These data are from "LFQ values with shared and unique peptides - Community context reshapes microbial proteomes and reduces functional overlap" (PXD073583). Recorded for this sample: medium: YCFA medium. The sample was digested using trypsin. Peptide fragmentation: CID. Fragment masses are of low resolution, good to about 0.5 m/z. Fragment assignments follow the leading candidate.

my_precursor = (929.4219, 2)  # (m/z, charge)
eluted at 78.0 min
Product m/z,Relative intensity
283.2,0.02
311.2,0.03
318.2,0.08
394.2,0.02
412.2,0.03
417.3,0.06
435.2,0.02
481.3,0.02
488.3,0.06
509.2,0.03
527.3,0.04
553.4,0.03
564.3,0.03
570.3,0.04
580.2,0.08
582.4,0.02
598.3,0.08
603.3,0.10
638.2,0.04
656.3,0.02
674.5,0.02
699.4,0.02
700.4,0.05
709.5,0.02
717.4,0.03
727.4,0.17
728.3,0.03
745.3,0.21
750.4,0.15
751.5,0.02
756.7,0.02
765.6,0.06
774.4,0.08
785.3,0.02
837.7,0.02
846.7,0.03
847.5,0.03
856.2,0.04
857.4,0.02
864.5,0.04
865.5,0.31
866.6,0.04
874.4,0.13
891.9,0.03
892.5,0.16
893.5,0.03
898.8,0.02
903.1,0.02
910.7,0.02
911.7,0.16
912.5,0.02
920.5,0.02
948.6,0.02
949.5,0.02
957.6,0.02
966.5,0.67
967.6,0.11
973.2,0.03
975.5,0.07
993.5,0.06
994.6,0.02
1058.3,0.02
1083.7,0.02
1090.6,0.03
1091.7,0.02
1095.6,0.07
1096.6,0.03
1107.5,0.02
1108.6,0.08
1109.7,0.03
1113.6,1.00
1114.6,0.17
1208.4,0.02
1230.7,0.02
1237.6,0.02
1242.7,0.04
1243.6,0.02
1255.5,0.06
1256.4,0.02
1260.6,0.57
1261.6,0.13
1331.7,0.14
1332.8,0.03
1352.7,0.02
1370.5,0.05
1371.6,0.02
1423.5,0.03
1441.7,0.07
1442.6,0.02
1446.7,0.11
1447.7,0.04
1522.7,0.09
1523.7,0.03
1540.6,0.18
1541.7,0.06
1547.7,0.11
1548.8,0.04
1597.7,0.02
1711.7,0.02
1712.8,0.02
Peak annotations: {"y3": 318.2, "y4": 417.3, "y5": 488.3, "y6": 603.3, "y7": 750.4, "y8": 865.5, "y9": 966.5, "y10": 1113.6, "y11": 1260.6, "y12": 1331.7, "y13": 1446.7, "y14": 1547.7, "y14^2+": 774.4, "b2": 311.2, "b3": 412.2, "b4": 527.3, "b5": 598.3, "b6": 745.3, "b7": 892.5, "b8": 993.5, "b9": 1108.6, "b10": 1255.5, "b11": 1370.5, "b12": 1441.7, "b13": 1540.6, "b14": 1597.7, "y9-H2O": 948.6, "y10-H2O": 1095.6, "y11-H2O": 1242.7, "b3-H2O": 394.2, "b4-H2O": 509.2, "b5-H2O": 580.2, "b6-H2O": 727.4, "b7-H2O": 874.4, "b8-H2O": 975.5, "b9-H2O": 1090.6, "b10-H2O": 1237.6, "b13-H2O": 1522.7, "a2": 283.2, "a5": 570.3, "a6": 717.4, "a7": 864.5, "y7 isotope": 751.5, "y8 isotope": 866.6, "b7 isotope": 893.5, "y9 isotope": 967.6, "b8 isotope": 994.6, "b9-H2O isotope": 1091.7, "b9 isotope": 1109.7, "y10 isotope": 1114.6, "b10 isotope": 1256.4, "y11 isotope": 1261.6, "y12 isotope": 1332.8, "b11 isotope": 1371.6, "b12 isotope": 1442.6, "y13 isotope": 1447.7, "b13-H2O isotope": 1523.7, "b13 isotope": 1541.7, "y14 isotope": 1548.8}
Putative IDs:
1. FYTDAFFTDFDAVGNK	99%
Mods: none | Formula: C88H116N18O27 | Error: +1.9 ppm | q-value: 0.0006 | Order not shown by the fragments: F1-Y2, N15-K16